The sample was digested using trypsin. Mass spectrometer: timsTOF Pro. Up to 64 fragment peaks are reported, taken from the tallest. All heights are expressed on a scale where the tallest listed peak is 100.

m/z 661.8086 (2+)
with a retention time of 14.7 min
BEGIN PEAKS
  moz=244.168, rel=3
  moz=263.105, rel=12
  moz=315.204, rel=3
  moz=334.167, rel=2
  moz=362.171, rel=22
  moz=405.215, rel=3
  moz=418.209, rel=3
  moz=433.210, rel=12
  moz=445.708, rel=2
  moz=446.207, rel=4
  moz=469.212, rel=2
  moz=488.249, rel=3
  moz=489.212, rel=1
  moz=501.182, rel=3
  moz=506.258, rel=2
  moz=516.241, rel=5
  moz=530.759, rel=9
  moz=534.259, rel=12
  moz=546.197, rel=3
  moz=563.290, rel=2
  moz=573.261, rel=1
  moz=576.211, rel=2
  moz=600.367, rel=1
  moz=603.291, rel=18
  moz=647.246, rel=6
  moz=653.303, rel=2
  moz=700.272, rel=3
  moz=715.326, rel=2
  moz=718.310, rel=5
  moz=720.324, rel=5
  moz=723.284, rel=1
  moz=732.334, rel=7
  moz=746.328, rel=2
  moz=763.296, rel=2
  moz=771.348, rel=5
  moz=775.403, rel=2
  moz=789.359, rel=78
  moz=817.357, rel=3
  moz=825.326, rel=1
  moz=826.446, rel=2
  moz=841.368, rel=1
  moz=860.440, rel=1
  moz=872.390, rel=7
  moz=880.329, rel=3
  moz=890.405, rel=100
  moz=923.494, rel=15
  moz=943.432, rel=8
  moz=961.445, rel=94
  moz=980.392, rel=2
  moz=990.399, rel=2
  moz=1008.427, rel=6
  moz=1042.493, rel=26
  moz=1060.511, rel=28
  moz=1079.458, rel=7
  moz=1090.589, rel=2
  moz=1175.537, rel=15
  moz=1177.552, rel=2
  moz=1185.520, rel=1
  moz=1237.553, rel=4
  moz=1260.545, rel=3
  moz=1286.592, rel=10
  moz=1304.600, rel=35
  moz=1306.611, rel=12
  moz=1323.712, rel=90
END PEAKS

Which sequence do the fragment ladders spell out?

In neutral form, the 2+ precursor at m/z 661.8086 has a mass of 1321.603 Da.

y ladder as read from the C-terminus, with water plus a proton (19.018) as the base:
y2 244.168: +225.150 = maybe K + P; order not shown
y3 315.204: +71.036 = A
y5 603.291: +288.087 = maybe C(+57.02) + Q; order not shown
y6 732.334: +129.043 = E
y7 789.359: +57.025 = G
y8 890.405: +101.046 = T
y9 961.445: +71.040 = A
y10 1060.511: +99.066 = V
y11 1175.537: +115.026 = D
Gap between the last y ion and the whole peptide (MH+): 147.07 = F

The b ladder begins at 1.007 (a proton) and is read from the N-terminus:
b2 263.105: +262.098 = maybe D + F, or M + M; order not shown
b3 362.171: +99.066 = V
b4 433.210: +71.039 = A
b5 534.259: +101.049 = T
b(n) 720.324: +186.065 = maybe W, or A + D, or E + G; order not shown
b(n) 1008.427: +288.103 = maybe C(+57.02) + Q; order not shown
b(n) 1079.458: +71.031 = A
End of the b ladder to MH+ - H2O: 225.14 = maybe K + P; order not shown

What the steps support is FDVATGE{288.103}A{225.150}; they leave the rest open.

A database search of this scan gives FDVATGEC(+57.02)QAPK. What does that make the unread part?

The gap of 288.103 is C(+57.02)Q, calculated 288.089.
The gap of 225.150 is PK, calculated 225.148.
The peptide's calculated mass is 1321.597 Da.

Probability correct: 99%
Identified fragments: 890.405 (y(8)), 961.445 (y(9)), 789.359 (y(7)), 1060.511 (y(10)), 1042.493 (y(10)-H2O), 362.171 (b(3)), 603.291 (y(5)), 1175.537 (y(11)), 263.105 (b(2)), 433.210 (b(4)), 534.259 (b(5)), 530.759 (y(10)²⁺), 943.432 (y(9)-H2O), 1079.458 (b(10)), 872.390 (y(8)-H2O), 732.334 (y(6)), 1008.427 (b(9)), 516.241 (b(5)-H2O), 771.348 (y(7)-H2O), 720.324 (b(7)), 315.204 (y(3)), 405.215 (a(4)), 244.168 (y(2)), 653.303 (p-NH3²⁺), 445.708 (y(8)²⁺), 990.399 (b(9)-H2O), 573.261 (b(6)-H2O)